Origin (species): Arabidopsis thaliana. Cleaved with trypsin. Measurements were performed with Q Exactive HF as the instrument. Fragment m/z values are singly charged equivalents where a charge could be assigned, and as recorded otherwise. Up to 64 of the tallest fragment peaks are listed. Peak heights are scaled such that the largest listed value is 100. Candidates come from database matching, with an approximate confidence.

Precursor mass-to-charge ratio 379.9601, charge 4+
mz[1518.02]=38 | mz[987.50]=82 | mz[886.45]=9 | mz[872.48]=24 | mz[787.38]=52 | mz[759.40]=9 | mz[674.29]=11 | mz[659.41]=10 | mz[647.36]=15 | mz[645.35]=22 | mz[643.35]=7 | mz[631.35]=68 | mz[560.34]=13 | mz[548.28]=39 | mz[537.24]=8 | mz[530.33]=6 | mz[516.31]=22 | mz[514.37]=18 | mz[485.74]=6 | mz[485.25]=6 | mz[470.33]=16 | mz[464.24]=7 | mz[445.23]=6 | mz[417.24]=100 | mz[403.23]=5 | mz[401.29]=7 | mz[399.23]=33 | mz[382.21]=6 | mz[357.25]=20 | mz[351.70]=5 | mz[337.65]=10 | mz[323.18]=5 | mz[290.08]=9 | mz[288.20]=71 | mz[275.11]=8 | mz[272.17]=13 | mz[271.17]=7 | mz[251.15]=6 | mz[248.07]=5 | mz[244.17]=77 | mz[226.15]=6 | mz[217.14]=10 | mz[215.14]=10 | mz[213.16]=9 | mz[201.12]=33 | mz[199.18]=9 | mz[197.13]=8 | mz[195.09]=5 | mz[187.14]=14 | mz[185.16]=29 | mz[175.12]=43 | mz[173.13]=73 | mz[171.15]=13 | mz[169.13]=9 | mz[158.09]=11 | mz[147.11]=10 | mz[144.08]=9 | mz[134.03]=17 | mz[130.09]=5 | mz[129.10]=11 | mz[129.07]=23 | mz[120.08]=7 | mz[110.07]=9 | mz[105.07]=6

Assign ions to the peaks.
imm H at 110.07; y1-NH3+ at 158.09; a2+ at 173.13; y1+ at 175.12; int(VL-CO) at 185.16; int(HG) at 195.09; b2+ at 201.12; int(VL) at 213.16; int(LH) at 251.15; y2-NH3+ at 271.17; y2+ at 288.20; b6++ at 323.18; y3-H2O+ at 399.23; y3+ at 417.24; int(LHGH) at 445.23; b9-H2O++ at 485.25; b9-NH3++ at 485.74; y4+ at 530.33; b6+ at 645.35; y6+ at 759.40; b8+ at 872.48; b9+ at 987.50

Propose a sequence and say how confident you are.
TVLHGHINDIELR, 99%

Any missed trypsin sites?
Zero.

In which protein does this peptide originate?
Transcription factor TGA1 (TGA1, Q39237), residues 176 to 188; the same sequence is also encoded elsewhere (other genes: 2).

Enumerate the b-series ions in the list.
b2, b6, b8 and b9.

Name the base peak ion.
The ion observed at m/z 417.24 is y3+. It represents the last 3 residues (ELR), charge 1+.